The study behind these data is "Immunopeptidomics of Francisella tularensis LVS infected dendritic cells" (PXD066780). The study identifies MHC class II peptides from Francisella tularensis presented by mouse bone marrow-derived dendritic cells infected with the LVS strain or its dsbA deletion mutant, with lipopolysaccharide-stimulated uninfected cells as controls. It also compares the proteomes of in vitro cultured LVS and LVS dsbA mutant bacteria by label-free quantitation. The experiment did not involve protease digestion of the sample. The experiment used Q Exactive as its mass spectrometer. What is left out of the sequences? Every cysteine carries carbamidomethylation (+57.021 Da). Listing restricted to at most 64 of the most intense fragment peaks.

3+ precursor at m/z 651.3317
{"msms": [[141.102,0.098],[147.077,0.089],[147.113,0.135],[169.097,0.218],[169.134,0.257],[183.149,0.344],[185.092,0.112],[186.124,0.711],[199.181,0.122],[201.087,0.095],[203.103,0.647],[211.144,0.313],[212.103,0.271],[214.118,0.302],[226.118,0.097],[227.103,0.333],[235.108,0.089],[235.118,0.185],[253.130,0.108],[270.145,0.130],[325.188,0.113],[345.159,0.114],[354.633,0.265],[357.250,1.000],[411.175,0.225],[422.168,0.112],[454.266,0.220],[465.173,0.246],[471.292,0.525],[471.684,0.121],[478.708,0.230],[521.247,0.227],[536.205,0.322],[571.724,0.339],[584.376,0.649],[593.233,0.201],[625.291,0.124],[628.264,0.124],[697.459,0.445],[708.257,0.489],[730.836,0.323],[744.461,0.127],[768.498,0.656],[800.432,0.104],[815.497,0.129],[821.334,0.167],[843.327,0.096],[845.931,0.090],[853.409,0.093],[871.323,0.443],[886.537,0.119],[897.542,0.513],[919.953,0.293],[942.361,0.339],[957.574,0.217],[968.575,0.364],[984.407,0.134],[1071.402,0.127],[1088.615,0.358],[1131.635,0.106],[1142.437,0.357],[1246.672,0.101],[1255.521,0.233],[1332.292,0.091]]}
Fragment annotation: 147.11 (y1+) | 357.25 (y3+) | 471.29 (y4+) | 584.38 (y5+) | 697.46 (y6+) | 768.50 (y7+) | 897.54 (y8+) | 968.58 (y9+) | 1131.64 (y10+) | 1246.67 (y11+) | 919.95 (y16++) | 211.14 (b2+) | 821.33 (b7+) | 411.18 (b7++) | 984.41 (b8+) | 1255.52 (b11+) | 628.26 (b11++) | 454.27 (y4-NH3+) | 183.15 (a2+) | 201.09 (int(AE)) | 212.10 (int(NP)) | 235.11 (int(YA)) | 325.19 (int(INP)) | 465.17 (int(PDDH)) | 593.23 (int(PDDHQ)) | 708.26 (int(PDDHQD))
Ranking:
  IPDDHQDYAEALINPIK - almost certain
Molecular formula: C87H134N22O29 | Error: +2.3 ppm | Backbone bonds with an ion: 12 of 16 | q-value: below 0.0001 | Protein's organism: Mus musculus | Precursor neutral mass: 1950.973 Da | Residues the ladder does not order: D3-Q6, P15-I16